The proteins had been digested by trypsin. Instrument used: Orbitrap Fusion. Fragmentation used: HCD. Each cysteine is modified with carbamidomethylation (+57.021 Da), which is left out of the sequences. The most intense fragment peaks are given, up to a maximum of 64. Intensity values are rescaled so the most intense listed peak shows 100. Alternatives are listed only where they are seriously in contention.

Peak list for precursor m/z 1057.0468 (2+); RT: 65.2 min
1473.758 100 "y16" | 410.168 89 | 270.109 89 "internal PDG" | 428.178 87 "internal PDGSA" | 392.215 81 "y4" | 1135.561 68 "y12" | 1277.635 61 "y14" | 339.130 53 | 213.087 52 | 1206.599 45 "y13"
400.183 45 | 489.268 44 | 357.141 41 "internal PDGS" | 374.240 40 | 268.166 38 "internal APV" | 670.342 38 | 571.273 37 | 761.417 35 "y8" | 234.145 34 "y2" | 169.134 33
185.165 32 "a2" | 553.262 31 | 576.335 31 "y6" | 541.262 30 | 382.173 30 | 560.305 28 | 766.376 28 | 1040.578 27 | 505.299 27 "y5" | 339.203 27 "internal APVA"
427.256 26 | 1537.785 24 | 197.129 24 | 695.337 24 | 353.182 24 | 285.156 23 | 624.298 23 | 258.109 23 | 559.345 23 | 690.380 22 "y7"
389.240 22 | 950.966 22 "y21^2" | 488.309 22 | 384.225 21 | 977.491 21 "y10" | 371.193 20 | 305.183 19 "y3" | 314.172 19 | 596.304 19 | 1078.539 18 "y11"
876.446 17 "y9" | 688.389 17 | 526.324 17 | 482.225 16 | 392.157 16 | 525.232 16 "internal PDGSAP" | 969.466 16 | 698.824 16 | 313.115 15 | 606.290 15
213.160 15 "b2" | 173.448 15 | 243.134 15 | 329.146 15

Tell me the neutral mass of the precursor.
In daltons, 2112.079, from (m/z − 1.00728) × 2.

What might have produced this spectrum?
IVPDGSAPVAAGTTN[+0.9840]ANAISASK - 99%

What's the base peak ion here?
The peak at m/z 1473.758 is the ion y16, which here means the last 16 residues (PVAAGTTNANAISASK), charge 1+.

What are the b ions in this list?
b2.

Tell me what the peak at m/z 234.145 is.
The peak at m/z 234.145 is y2: the last 2 residues (SK), charge 1+.

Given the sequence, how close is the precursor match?
Calculation gives m/z 1057.0422, hence an error of +4.3 ppm.